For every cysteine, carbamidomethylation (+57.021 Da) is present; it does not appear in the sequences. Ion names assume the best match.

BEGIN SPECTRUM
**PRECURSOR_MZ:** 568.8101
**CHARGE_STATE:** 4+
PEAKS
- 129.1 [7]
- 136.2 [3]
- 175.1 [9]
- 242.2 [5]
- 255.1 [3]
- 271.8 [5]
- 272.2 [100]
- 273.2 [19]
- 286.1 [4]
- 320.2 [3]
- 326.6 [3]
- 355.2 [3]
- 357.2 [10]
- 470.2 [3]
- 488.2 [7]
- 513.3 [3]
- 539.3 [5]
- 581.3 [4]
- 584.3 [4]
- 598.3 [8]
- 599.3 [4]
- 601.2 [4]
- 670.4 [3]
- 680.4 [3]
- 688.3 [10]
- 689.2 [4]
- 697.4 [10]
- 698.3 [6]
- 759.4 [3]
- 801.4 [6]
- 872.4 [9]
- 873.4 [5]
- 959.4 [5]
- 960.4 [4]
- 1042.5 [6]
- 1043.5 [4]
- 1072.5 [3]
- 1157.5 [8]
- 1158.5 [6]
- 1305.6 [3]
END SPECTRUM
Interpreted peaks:
175.1	y1
272.2	y2
759.4	y6
872.4	y7
1072.5	y9
242.2	b2
355.2	b3
470.2	b4
598.3	b5
697.4	b6
255.1	y2-NH3
581.3	b5-NH3
680.4	b6-NH3
599.3	b5 M+1
698.3	b6 M+1
873.4	y7 M+1
Candidate sequences:
1. IKLDQVFDGLAISLKDEDPR | 0.99
Modifications: none; Calculated monoisotopic mass: 2271.2111 Da; Precursor error: +0.1 ppm; Bond coverage: 10 of 19; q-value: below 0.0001; Protein match: Aminopeptidase N (Tery_0295, Q119P9); Measured neutral mass: 2271.211 Da; Order not fixed by the main ion series: I1-K2, F7-A11, I12-S13, K15-D18

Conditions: The sample analysed here came from Trichodesmium erythraeum IMS101. Conditions of this sample: strain: IMS101. The sample was digested using trypsin. Data were collected on Orbitrap Fusion. Expect fragment mass errors of up to 0.5 m/z.